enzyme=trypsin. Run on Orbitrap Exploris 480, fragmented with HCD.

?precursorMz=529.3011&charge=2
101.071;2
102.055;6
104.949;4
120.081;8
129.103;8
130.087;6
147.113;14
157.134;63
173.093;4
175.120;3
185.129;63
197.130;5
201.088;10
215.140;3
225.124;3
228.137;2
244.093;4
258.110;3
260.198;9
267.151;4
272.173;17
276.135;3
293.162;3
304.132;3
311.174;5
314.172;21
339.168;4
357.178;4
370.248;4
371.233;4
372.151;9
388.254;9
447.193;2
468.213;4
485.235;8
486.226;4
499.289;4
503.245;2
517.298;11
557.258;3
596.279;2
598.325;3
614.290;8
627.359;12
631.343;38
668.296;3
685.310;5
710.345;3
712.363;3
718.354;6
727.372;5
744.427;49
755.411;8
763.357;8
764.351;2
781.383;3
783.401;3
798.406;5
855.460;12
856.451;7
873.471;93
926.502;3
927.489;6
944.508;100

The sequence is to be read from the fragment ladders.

With a charge of 2+, the precursor at m/z 529.3011 amounts to 1056.588 Da as a neutral molecule.

Reading the y ions from the C-terminus, with water plus a proton (19.018) as the start:
y1 147.113: +128.095 = K
y2 260.198: +113.085 = L/I
y3 388.254: +128.056 = Q
y4 517.298: +129.044 = E
y5 631.343: +114.045 = N
y6 744.427: +113.084 = L/I
y7 873.471: +129.044 = E
y8 944.508: +71.037 = A
How far from the last y ion to MH+? 113.09 = L/I

The b-ion series, read from the N-terminus, with a start of 1.007 (one proton):
b2 185.129: +184.122 = possibly A + L/I (order not shown)
b3 314.172: +129.043 = E
b? 798.406: +484.234 = a gap, left open
How far from the last b ion to MH+ minus water? 241.18 = possibly K + L/I (order not shown)

matched_peptide = IAELNEQIK; calculated_mass = 1056.582 Da. Caveat: nothing in these steps tells L from I.

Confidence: firm
Interpreted peaks: 101.071 -> immonium Q | 102.055 -> immonium E | 129.103 -> y1-H2O | 130.087 -> y1-NH3 | 147.113 -> y1 | 157.134 -> a2 | 173.093 -> internal AE-CO | 185.129 -> b2 | 201.088 -> internal AE | 228.137 -> internal LN | 244.093 -> internal NE | 258.110 -> internal EQ | 260.198 -> y2 | 314.172 -> b3 | 339.168 -> internal ELN-H2O | 357.178 -> internal ELN | 370.248 -> y3-H2O | 371.233 -> y3-NH3 | 372.151 -> internal NEQ | 388.254 -> y3 | 485.235 -> internal LNEQ | 499.289 -> y4-H2O | 517.298 -> y4 | 631.343 -> y5 | 744.427 -> y6 | 781.383 -> b7-NH3 | 798.406 -> b7 | 855.460 -> y7-H2O | 856.451 -> y7-NH3 | 873.471 -> y7 | 926.502 -> y8-H2O | 927.489 -> y8-NH3 | 944.508 -> y8